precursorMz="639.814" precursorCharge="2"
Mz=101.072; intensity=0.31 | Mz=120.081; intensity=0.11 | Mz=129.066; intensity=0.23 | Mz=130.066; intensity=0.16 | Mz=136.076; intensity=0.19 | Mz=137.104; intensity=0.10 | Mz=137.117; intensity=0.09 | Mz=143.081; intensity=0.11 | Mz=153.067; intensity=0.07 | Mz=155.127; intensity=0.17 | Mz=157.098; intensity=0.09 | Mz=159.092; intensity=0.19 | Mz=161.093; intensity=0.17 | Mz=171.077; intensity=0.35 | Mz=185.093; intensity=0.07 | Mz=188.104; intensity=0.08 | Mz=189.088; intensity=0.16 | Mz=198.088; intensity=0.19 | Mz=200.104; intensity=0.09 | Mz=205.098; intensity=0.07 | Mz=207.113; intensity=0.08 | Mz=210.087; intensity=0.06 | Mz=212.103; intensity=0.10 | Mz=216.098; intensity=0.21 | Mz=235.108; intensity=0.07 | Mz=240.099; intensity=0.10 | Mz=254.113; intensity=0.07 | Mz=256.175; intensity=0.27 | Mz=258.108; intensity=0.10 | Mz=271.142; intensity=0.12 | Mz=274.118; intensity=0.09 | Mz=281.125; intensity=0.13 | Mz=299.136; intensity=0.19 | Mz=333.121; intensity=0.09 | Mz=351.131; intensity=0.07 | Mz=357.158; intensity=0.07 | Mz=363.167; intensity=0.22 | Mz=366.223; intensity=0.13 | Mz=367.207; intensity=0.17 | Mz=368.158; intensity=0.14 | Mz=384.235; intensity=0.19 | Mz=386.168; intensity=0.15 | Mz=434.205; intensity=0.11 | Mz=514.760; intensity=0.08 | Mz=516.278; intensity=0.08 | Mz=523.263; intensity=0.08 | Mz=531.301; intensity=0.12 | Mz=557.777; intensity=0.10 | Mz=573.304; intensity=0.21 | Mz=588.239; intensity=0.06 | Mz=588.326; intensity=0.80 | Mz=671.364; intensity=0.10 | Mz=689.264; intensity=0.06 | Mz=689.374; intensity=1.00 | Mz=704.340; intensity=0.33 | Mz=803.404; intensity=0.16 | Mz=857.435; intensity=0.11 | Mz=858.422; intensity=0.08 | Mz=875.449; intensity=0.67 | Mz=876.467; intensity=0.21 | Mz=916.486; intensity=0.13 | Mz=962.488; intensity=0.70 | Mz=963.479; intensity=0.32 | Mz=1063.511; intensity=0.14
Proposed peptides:
  AGSTSWTGFQTK[Label:13C(6)15N(2)], probability 99%
Theoretical neutral mass: 1277.6132 Da
Share of listed intensity explained: 64%
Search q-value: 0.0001
Protein's organism: Homo sapiens
Peak identities:
Mz=101.072; intensity=0.31; id=a2 | Mz=120.081; intensity=0.11; id=imm. F | Mz=129.066; intensity=0.23; id=b2 | Mz=130.066; intensity=0.16; id=none | Mz=136.076; intensity=0.19; id=none | Mz=137.104; intensity=0.10; id=none | Mz=137.117; intensity=0.09; id=y1-H2O | Mz=143.081; intensity=0.11; id=none | Mz=153.067; intensity=0.07; id=none | Mz=155.127; intensity=0.17; id=y1 | Mz=157.098; intensity=0.09; id=none | Mz=159.092; intensity=0.19; id=imm. W | Mz=161.093; intensity=0.17; id=int ST-CO | Mz=171.077; intensity=0.35; id=int ST-H2O | Mz=185.093; intensity=0.07; id=none | Mz=188.104; intensity=0.08; id=a3 | Mz=189.088; intensity=0.16; id=int ST | Mz=198.088; intensity=0.19; id=b3-H2O | Mz=200.104; intensity=0.09; id=none | Mz=205.098; intensity=0.07; id=int GF | Mz=207.113; intensity=0.08; id=none | Mz=210.087; intensity=0.06; id=none | Mz=212.103; intensity=0.10; id=none | Mz=216.098; intensity=0.21; id=b3 | Mz=235.108; intensity=0.07; id=none | Mz=240.099; intensity=0.10; id=none | Mz=254.113; intensity=0.07; id=none | Mz=256.175; intensity=0.27; id=y2 | Mz=258.108; intensity=0.10; id=none | Mz=271.142; intensity=0.12; id=none | Mz=274.118; intensity=0.09; id=int SW | Mz=281.125; intensity=0.13; id=none | Mz=299.136; intensity=0.19; id=b4-H2O | Mz=333.121; intensity=0.09; id=none | Mz=351.131; intensity=0.07; id=none | Mz=357.158; intensity=0.07; id=none | Mz=363.167; intensity=0.22; id=none | Mz=366.223; intensity=0.13; id=y3-H2O | Mz=367.207; intensity=0.17; id=y3-NH3 | Mz=368.158; intensity=0.14; id=none | Mz=384.235; intensity=0.19; id=y3 | Mz=386.168; intensity=0.15; id=b5-H2O | Mz=434.205; intensity=0.11; id=int TGFQ | Mz=514.760; intensity=0.08; id=none | Mz=516.278; intensity=0.08; id=none | Mz=523.263; intensity=0.08; id=y9-H2O(2+) | Mz=531.301; intensity=0.12; id=y4 | Mz=557.777; intensity=0.10; id=none | Mz=573.304; intensity=0.21; id=none | Mz=588.239; intensity=0.06; id=none | Mz=588.326; intensity=0.80; id=y5 | Mz=671.364; intensity=0.10; id=y6-H2O | Mz=689.264; intensity=0.06; id=none | Mz=689.374; intensity=1.00; id=y6 | Mz=704.340; intensity=0.33; id=none | Mz=803.404; intensity=0.16; id=none | Mz=857.435; intensity=0.11; id=y7-H2O | Mz=858.422; intensity=0.08; id=y7-NH3 | Mz=875.449; intensity=0.67; id=y7 | Mz=876.467; intensity=0.21; id=none | Mz=916.486; intensity=0.13; id=none | Mz=962.488; intensity=0.70; id=y8 | Mz=963.479; intensity=0.32; id=none | Mz=1063.511; intensity=0.14; id=none

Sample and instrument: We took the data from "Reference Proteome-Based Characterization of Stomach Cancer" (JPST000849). This sample is of Homo sapiens origin. Sample conditions: strain: MKN-74; material: cells; health: stomach cancer; fraction: fraction 7. Cleavage enzyme: trypsin. MS instrument: Q Exactive | fragmentation: HCD.